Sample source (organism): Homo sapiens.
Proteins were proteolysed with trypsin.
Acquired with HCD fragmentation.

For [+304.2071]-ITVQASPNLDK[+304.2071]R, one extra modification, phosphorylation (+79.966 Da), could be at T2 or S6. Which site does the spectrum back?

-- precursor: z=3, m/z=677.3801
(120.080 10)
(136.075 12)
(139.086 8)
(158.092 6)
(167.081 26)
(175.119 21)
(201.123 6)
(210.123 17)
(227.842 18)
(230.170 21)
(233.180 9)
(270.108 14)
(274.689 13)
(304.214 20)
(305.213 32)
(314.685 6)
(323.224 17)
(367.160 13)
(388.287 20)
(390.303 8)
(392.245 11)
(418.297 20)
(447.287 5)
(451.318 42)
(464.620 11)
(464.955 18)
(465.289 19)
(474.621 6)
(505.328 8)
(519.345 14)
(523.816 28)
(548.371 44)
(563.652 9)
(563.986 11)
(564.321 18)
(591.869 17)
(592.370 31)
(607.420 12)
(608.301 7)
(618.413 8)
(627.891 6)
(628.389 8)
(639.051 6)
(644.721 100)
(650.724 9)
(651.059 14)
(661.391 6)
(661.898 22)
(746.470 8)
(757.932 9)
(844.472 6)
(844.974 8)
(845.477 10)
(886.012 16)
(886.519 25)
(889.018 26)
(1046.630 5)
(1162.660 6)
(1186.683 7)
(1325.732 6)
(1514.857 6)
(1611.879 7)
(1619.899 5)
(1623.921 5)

Compatible with b2 at 519.345, b3 at 618.413 and b4 at 746.470: S6. Not compatible: T2. Result: site S6, [+304.2071]-ITVQAS[+79.9663]PNLDK[+304.2071]R.

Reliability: 99%
Peaks accounted for:
p-H3PO4+++: 644.721
intact tag: 305.213
y6++: 523.816
y1: 175.119
b1: 418.297
y2++: 304.214
b2: 519.345
y2: 607.420
y11-H3PO4++: 757.932
b3: 618.413
b4: 746.470
a1: 390.303
y8-H3PO4: 1186.683
y11-H3PO4: 1514.857
y1-NH3: 158.092
b10-H3PO4: 1325.732
y6: 1046.630